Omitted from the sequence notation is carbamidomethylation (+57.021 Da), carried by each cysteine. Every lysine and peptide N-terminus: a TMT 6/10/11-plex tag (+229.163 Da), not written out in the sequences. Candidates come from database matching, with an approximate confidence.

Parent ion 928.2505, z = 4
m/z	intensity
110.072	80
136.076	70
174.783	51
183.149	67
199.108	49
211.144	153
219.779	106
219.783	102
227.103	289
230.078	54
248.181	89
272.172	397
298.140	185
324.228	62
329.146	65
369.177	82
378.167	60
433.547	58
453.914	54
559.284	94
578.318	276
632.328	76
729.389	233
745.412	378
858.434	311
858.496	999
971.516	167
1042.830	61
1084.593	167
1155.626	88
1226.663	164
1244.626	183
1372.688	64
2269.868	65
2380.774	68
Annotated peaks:
- y2, 272.172
- y5, 559.284
- y7, 729.389
- y8, 858.434
- y9, 971.516
- y11, 1244.626
- y12, 1372.688
- b3, 632.328
- b4, 745.412
- b5, 858.496
- b7, 1084.593
- b8, 1155.626
- b9, 1226.663
- int LP-CO, 183.149
- int PE-CO, 199.108
- int LP, 211.144
- int PE, 227.103
- int ND, 230.078
- int PEA, 298.140
- int LLP, 324.228
- int NDV, 329.146
- int PEAA, 369.177
- int DVY, 378.167
- imm. Y, 136.076
Leading candidate: ICELLPEAAINDVYLAPLLQCLIEGLSAEPR
ID confidence: 90%
Mass error: +1.5 ppm
Backbone bonds with an ion: 13 of 30
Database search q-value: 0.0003
Taxon: Homo sapiens

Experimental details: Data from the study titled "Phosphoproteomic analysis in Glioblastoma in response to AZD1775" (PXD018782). The sample was obtained from Homo sapiens. Proteins were proteolysed with trypsin. The peptide ions were fragmented by HCD.